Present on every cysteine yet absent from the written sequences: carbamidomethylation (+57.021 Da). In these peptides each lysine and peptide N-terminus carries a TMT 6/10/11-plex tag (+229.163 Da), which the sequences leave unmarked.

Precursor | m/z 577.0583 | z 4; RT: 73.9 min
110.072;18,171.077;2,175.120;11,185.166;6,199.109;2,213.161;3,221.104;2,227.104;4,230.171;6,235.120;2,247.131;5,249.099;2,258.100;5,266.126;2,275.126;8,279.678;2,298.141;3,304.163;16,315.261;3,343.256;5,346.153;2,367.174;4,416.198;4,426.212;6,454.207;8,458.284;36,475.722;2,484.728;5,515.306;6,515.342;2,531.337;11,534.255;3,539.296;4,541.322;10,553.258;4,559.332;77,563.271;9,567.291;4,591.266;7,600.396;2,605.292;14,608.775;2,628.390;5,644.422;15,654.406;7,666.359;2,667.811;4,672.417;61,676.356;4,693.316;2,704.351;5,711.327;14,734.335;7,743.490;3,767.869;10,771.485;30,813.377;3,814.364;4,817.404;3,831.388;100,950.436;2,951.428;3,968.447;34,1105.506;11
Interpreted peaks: 175.12 is y1 | 304.16 is y2 | 534.26 is y4 | 605.29 is y5 | 734.34 is y6 | 831.39 is y7 | 416.20 is y7^2+ | 968.45 is y8 | 484.73 is y8^2+ | 1105.51 is y9 | 553.26 is y9^2+ | 667.81 is y11^2+ | 711.33 is y12^2+ | 767.87 is y13^2+ | 817.40 is y14^2+ | 343.26 is b1 | 458.28 is b2 | 559.33 is b3 | 672.42 is b4 | 771.49 is b5 | 813.38 is y7-H2O | 814.36 is y7-NH3 | 950.44 is y8-H2O | 951.43 is y8-NH3 | 475.72 is y8-H2O^2+ | 608.78 is y10-NH3^2+ | 541.32 is b3-H2O | 654.41 is b4-H2O | 315.26 is a1 | 531.34 is a3 | 644.42 is a4 | 743.49 is a5 | 185.17 is internal-IV-CO | 199.11 is internal-PE-CO | 213.16 is internal-IV | 227.10 is internal-PE | 235.12 is internal-HP | 247.13 is internal-HH-CO | 266.13 is internal-QH | 275.13 is internal-HH | 298.14 is internal-PEA | 367.17 is internal-TQH | 454.21 is internal-STQH | 110.07 is imm H | 230.17 is cleaved tag
Interpretation: IDTIVISTQHHPEATQ(deam)ER
Estimated confidence: very strong
PTMs: deamidation on Q16; Molecular formula: C96[13C]4H162N27[15N]O34; Precursor neutral mass: 2304.204 Da; Order not fixed by the main ion series: T8-Q9, T15-Q16

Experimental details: Source species: Desulfitobacterium hafniense DCB-2. Conditions of this sample: strain: DCB-2; material: cells; extract: OFF-Gel peptide fraction; fraction: 03. Digestion was done with trypsin. Spectra were recorded on Orbitrap Fusion Lumos using HCD fragmentation.